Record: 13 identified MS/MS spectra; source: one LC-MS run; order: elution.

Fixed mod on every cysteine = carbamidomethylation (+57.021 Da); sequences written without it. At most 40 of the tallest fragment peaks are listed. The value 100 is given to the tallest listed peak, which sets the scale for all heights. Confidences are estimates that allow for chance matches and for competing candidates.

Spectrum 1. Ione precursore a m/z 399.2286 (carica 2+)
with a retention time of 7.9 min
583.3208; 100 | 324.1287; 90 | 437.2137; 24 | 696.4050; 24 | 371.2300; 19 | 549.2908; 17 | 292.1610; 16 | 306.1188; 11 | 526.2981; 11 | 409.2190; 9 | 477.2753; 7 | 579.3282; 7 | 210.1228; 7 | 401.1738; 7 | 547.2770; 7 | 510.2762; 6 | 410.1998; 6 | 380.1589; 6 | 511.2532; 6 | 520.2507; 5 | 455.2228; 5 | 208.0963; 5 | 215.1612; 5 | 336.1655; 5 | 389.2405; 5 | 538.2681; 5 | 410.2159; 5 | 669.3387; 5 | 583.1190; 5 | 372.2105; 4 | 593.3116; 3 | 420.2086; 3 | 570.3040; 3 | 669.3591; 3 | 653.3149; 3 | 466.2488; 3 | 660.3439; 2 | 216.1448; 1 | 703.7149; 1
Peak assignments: 389.2405 y3, 526.2981 y4, 583.3208 y5, 292.1610 y5(2+), 696.4050 y6, 409.2190 b4, 538.2681 b5, 371.2300 y3-18, 372.2105 y3-17, 520.2507 b5-18, 306.1188 int GHE-18, 324.1287 int GHE, 437.2137 int IGHE
Best hit: TIGHEIK - 0.99
Monoisotopic mass: 796.4443 Da
Matched intensity: 71%
Bonds covered: 5 of 6
Residues whose order the peaks leave open: I6-K7

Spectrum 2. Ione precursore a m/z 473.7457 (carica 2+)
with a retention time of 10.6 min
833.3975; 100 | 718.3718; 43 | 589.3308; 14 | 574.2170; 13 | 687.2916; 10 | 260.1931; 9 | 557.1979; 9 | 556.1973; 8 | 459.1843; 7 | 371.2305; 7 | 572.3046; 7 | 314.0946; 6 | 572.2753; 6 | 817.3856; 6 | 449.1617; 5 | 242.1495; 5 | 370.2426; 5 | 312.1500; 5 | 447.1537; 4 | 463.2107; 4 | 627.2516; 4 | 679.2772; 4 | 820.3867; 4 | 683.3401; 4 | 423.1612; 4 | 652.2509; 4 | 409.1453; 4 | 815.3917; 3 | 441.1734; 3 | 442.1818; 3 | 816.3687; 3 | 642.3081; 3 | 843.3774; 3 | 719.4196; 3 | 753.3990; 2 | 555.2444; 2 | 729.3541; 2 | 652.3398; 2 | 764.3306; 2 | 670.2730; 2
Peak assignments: 260.1931 y2, 589.3308 y5, 718.3718 y6, 833.3975 y7, 687.2916 b6, 370.2426 y3-18, 371.2305 y3-17, 572.3046 y5-17, 815.3917 y7-18, 816.3687 y7-17, 242.1495 int QI, 459.1843 int ENSQ
Best hit: IDENSQIK - 0.99
Monoisotopic mass: 945.4767 Da
Matched intensity: 64%
Bonds covered: 4 of 7
Protein's organism: Flavobacterium johnsoniae
Residues whose order the peaks leave open: N4-Q6, I7-K8

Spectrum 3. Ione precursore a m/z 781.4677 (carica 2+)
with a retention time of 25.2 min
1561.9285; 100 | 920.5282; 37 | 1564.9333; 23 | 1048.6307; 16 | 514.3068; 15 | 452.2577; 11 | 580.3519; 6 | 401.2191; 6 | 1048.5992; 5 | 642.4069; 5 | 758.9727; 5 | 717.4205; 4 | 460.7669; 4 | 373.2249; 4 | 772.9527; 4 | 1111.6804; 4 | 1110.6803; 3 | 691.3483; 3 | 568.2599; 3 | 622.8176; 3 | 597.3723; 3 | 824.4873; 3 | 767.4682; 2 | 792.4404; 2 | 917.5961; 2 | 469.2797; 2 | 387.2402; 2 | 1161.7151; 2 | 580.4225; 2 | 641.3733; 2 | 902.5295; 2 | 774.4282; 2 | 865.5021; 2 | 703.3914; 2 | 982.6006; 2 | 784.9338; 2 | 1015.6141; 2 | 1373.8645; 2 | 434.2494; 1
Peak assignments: 452.2577 y4, 580.3519 y5, 920.5282 y9, 460.7669 y9(2+), 1048.6307 y10, 1161.7151 y11, 1373.8645 y13, 401.2191 b4, 514.3068 b5, 642.4069 b6, 1110.6803 b11, 434.2494 y4-18, 902.5295 y9-18, 865.5021 b9-18, 373.2249 a4, 772.9527 p-17(2+), 1561.9285 p, 469.2797 int PGSVK, 1111.6804 b11 M+1
Best hit: GMVIIKPGSVKPHAK - 0.90
Monoisotopic mass: 1560.9174 Da
Matched intensity: 75%
Bonds covered: 6 of 14
Protein's organism: Flavobacterium johnsoniae
Residues whose order the peaks leave open: G1-M2, V3-I4, P7-V10, P12-K15

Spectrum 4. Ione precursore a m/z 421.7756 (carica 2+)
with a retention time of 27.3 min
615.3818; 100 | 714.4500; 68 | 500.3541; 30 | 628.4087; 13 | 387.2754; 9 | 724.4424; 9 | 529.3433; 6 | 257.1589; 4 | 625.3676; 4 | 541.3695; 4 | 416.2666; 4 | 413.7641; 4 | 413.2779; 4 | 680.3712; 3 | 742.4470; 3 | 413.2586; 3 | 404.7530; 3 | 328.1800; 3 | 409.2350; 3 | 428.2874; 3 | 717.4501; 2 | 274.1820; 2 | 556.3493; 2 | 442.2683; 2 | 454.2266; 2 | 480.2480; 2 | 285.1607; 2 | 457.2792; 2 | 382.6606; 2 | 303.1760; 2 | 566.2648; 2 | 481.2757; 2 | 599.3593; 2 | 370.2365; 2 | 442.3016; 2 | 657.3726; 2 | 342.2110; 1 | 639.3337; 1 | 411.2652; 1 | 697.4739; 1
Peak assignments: 387.2754 y3, 500.3541 y4, 615.3818 y5, 714.4500 y6, 257.1589 y2-17, 413.2586 p-17(2+)
Best hit: KVDILVR - 0.99
Monoisotopic mass: 841.5385 Da
Matched intensity: 67%
Bonds covered: 4 of 6
Protein's organism: Flavobacterium johnsoniae
Residues whose order the peaks leave open: L5-R7

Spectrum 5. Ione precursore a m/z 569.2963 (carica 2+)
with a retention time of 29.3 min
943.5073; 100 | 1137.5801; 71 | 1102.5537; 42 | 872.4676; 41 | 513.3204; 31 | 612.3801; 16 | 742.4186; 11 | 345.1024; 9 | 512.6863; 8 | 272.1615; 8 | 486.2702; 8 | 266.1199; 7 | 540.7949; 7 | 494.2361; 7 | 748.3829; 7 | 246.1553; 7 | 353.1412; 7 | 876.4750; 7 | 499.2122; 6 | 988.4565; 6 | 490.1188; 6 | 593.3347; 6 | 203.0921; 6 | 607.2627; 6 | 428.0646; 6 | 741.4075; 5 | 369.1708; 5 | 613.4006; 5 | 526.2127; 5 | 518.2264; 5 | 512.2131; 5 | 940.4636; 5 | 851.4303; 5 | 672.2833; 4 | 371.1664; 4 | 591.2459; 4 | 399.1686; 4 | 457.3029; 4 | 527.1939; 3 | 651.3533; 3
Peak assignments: 246.1553 y2, 513.3204 y5, 612.3801 y6, 872.4676 y8, 943.5073 y9, 540.7949 y10(2+), 266.1199 b3, 526.2127 b5, 607.2627 b6-18, 1137.5801 p
Best hit: GHAMEVGPLAR - 0.99
Monoisotopic mass: 1136.5761 Da
Matched intensity: 58%
Bonds covered: 6 of 10
Protein's organism: Flavobacterium johnsoniae
Residues whose order the peaks leave open: M4-E5, G7-L9, A10-R11

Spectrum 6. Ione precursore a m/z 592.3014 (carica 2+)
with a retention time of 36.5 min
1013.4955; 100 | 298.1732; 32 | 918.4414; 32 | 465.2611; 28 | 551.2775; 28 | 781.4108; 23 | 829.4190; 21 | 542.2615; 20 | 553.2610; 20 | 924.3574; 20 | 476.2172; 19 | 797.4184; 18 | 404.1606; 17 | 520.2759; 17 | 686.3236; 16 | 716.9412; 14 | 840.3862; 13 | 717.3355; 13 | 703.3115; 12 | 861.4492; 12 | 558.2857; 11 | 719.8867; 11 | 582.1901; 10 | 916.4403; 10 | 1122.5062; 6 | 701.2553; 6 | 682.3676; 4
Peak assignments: 553.2610 y4, 829.4190 y6, 916.4403 y7, 1013.4955 y8
Best hit: VAPSIYNYEK - 0.90
Monoisotopic mass: 1182.5921 Da
Matched intensity: 28%
Bonds covered: 4 of 9
Residues whose order the peaks leave open: V1-A2, I5-Y6, N7-K10

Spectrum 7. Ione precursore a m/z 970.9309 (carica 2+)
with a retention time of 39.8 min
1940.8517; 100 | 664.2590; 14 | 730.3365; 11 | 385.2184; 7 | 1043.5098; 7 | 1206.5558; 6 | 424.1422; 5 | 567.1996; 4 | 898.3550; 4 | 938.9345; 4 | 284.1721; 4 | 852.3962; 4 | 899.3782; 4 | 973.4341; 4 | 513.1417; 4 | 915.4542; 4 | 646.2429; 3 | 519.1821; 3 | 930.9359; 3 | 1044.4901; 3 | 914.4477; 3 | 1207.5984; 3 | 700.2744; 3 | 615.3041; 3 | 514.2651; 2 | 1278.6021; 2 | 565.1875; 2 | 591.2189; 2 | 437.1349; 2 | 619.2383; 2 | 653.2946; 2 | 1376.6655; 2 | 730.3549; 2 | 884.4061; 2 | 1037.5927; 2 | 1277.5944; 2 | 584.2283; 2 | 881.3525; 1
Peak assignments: 284.1721 y2, 385.2184 y3, 514.2651 y4, 615.3041 y5, 730.3365 y6, 914.4477 y8, 1043.5098 y9, 1206.5558 y10, 1277.5944 y11, 1376.6655 y12, 437.1349 b4, 565.1875 b5, 664.2590 b6, 898.3550 b8, 646.2429 b6-18, 938.9345 p-64(2+), 1940.8517 p, 915.4542 y8 M+1, 1278.6021 y11 M+1
Best hit: SSM(ox)DQVAYEALDTETHK - 0.99
Monoisotopic mass: 1939.8469 Da
Matched intensity: 77%
Bonds covered: 11 of 16
Protein's organism: Flavobacterium johnsoniae
Residues whose order the peaks leave open: S1-D4, A10-L11, H16-K17

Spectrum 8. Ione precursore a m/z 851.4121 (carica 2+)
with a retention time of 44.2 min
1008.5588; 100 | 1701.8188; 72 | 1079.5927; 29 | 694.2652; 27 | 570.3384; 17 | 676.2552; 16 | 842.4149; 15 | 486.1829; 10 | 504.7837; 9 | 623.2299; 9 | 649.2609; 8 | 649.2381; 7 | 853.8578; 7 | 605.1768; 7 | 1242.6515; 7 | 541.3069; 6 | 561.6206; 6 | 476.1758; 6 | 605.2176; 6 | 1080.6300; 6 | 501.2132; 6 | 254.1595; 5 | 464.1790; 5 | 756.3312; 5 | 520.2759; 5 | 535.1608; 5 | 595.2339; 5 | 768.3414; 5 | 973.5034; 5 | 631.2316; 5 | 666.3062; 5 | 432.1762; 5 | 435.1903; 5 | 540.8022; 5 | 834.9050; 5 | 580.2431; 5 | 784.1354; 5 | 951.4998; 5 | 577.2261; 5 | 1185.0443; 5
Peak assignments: 570.3384 y5, 1008.5588 y10, 504.7837 y10(2+), 1079.5927 y11, 1242.6515 y12, 623.2299 b6, 694.2652 b7, 254.1595 y2-18, 605.2176 b6-18, 676.2552 b7-18, 595.2339 a6, 842.4149 p-18(2+), 1701.8188 p
Best hit: EDGSAYAPQGGVNLAPR - 0.90
Monoisotopic mass: 1700.8118 Da
Matched intensity: 67%
Bonds covered: 4 of 16
Protein's organism: Flavobacterium johnsoniae
Residues whose order the peaks leave open: E1-A5, P8-V12, N13-R17

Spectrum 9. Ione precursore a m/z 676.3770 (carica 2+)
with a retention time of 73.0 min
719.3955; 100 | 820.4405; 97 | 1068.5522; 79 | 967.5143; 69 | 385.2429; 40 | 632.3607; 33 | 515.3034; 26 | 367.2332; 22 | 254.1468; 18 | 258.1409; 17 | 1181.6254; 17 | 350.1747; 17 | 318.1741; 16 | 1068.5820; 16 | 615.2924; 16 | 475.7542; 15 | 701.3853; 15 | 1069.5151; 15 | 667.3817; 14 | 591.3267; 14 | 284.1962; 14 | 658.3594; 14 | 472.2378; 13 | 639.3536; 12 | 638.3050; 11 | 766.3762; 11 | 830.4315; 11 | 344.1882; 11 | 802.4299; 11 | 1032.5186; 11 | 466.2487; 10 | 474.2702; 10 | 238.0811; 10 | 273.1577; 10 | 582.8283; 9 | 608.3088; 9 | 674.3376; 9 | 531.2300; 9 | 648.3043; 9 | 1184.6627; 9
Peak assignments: 632.3607 y6, 719.3955 y7, 820.4405 y8, 967.5143 y9, 1068.5522 y10, 1181.6254 y11, 591.3267 y11(2+), 284.1962 b3, 385.2429 b4, 701.3853 y7-18, 802.4299 y8-18, 475.7542 y9-17(2+), 639.3536 y12-17(2+), 367.2332 b4-18, 667.3817 p-18(2+)
Best hit: GILTFTSGVDLTK - 0.99
Monoisotopic mass: 1350.7395 Da
Matched intensity: 63%
Bonds covered: 6 of 12
Protein's organism: Flavobacterium johnsoniae
Residues whose order the peaks leave open: G1-I2, G8-K13

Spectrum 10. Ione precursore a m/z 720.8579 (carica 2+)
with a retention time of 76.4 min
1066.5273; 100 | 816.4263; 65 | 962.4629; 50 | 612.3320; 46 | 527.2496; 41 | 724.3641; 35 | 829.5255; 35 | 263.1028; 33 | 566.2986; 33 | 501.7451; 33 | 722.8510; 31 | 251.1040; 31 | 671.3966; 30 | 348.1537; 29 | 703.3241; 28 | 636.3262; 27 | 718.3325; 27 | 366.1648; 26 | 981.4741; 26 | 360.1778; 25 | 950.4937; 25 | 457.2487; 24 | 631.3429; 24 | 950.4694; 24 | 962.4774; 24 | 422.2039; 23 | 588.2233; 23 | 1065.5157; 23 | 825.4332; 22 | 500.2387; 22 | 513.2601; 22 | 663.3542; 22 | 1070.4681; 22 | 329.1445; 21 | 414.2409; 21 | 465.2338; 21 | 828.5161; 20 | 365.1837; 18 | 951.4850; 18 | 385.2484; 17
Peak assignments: 636.3262 y5, 950.4937 y8, 1065.5157 y9, 263.1028 b2, 718.3325 b6, 588.2233 b5-17
Best hit: FDLDNLSFNLDK - 0.90
Monoisotopic mass: 1439.6933 Da
Matched intensity: 13%
Bonds covered: 5 of 11
Protein's organism: Flavobacterium johnsoniae
Residues whose order the peaks leave open: F1-D2, N5-L6, F8-K12

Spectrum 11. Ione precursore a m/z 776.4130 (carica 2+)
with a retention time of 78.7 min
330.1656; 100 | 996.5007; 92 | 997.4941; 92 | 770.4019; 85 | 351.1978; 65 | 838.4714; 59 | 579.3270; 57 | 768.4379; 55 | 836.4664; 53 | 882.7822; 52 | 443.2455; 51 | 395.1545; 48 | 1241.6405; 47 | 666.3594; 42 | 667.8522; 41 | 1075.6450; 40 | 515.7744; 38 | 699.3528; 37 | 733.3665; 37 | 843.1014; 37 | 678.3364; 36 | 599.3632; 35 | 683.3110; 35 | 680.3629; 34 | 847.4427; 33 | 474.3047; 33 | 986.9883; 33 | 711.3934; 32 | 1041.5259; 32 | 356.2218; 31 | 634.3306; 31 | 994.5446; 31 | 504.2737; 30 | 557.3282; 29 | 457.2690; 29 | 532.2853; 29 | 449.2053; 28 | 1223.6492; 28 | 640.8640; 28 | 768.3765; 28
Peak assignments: 579.3270 y5, 666.3594 y6, 836.4664 y8, 996.5007 y9, 330.1656 b3, 443.2455 b4, 667.8522 y12-17(2+), 356.2218 int ELL
Best hit: TVELLCGLSFVTGR - 0.90
Monoisotopic mass: 1550.8127 Da
Matched intensity: 27%
Bonds covered: 6 of 13
Protein's organism: Flavobacterium johnsoniae
Residues whose order the peaks leave open: T1-E3, G7-L8, F10-R14

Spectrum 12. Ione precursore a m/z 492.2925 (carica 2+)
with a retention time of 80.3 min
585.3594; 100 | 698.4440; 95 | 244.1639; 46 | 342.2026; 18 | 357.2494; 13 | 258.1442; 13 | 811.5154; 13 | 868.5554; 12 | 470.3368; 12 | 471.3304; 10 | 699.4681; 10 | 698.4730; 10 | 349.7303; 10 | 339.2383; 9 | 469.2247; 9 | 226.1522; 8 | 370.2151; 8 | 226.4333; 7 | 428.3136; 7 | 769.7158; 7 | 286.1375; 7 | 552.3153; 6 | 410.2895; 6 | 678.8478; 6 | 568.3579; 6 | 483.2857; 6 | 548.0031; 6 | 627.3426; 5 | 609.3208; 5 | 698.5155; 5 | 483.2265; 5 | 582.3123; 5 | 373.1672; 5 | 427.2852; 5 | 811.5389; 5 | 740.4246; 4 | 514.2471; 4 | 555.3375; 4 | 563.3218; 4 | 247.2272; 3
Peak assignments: 244.1639 y2, 357.2494 y3, 627.3426 b6, 740.4246 b7, 339.2383 y3-18, 609.3208 b6-18, 483.2857 p-18(2+)
Best hit: EALIEALPK - 0.85; alternatively something unlisted - 0.15
Monoisotopic mass: 982.5699 Da
Matched intensity: 17%
Bonds covered: 2 of 8
Protein's organism: Flavobacterium johnsoniae
Residues whose order the peaks leave open: E1-A6, P8-K9

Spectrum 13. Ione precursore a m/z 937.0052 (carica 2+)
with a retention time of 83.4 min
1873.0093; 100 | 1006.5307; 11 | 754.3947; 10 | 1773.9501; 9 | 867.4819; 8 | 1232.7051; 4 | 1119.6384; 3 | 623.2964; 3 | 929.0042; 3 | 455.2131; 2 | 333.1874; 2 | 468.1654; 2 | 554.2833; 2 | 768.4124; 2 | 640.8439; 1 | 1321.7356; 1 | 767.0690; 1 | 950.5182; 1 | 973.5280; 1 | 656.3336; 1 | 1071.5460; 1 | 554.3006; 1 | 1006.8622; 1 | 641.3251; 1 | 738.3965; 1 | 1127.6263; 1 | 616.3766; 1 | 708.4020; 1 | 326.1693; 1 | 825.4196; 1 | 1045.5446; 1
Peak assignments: 333.1874 y3, 616.3766 y6, 1006.5307 y10, 1232.7051 y12, 1773.9501 y17, 326.1693 b3, 554.2833 b5, 641.3251 b6, 754.3947 b7, 867.4819 b8, 708.4020 y14-17(2+), 623.2964 b6-18, 1873.0093 p, 455.2131 int PEDI
Best hit: VPEDISIIGFADGILASR - 0.90
Monoisotopic mass: 1871.9993 Da
Matched intensity: 86%
Bonds covered: 8 of 17
Residues whose order the peaks leave open: P2-E3, D4-I5, G9-D12, G13-L15, A16-R18

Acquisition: organism=Flavobacterium johnsoniae. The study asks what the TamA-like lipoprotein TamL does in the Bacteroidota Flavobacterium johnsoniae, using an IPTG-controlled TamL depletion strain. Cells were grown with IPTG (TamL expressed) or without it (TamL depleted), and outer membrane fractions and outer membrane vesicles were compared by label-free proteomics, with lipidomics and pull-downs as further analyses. Recorded for this sample: medium: CYE medium. Enzymatic digestion was performed using trypsin. The mass spectrometer was timsTOF Pro.